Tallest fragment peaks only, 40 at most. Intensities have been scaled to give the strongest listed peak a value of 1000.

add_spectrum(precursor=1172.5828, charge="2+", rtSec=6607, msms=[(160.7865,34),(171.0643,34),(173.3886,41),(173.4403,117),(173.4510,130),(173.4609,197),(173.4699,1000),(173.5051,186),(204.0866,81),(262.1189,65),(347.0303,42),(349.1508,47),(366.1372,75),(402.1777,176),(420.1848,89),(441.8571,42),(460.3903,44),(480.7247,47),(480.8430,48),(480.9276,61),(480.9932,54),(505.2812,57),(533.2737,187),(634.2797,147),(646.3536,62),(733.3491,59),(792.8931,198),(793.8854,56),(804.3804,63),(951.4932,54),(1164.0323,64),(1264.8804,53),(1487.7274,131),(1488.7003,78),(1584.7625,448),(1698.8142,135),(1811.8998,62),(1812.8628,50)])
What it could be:
1. NFSAIINPPQAC[Carboxymethyl]ILAVGASEDR | highly likely
Formula: C101H162N28O34S
Calculated mass: 2343.1529 Da
Intensity explained: 43%
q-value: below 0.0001
Precursor neutral mass: 2343.151 Da
Stretches of unproven order: N1-F2, P9-L14, G17-R22
Peak assignments: 262.12 -> b(2); 349.15 -> b(3); 402.18 -> b(4)-H2O; 420.18 -> b(4); 505.28 -> a(5); 533.27 -> b(5); 634.28 -> y(6); 646.35 -> b(6); 733.35 -> y(7); 792.89 -> y(15)(2+); 804.38 -> y(8); 1487.73 -> y(14); 1584.76 -> y(15); 1698.81 -> y(16); 1811.90 -> y(17)

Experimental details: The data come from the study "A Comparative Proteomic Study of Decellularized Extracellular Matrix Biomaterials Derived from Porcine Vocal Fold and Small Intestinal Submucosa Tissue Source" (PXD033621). Species of origin: Sus scrofa. Experimental condition: material: vocal fold; treatment: native (not decellularized). Protease: trypsin. Mass spectrometer: Orbitrap Fusion.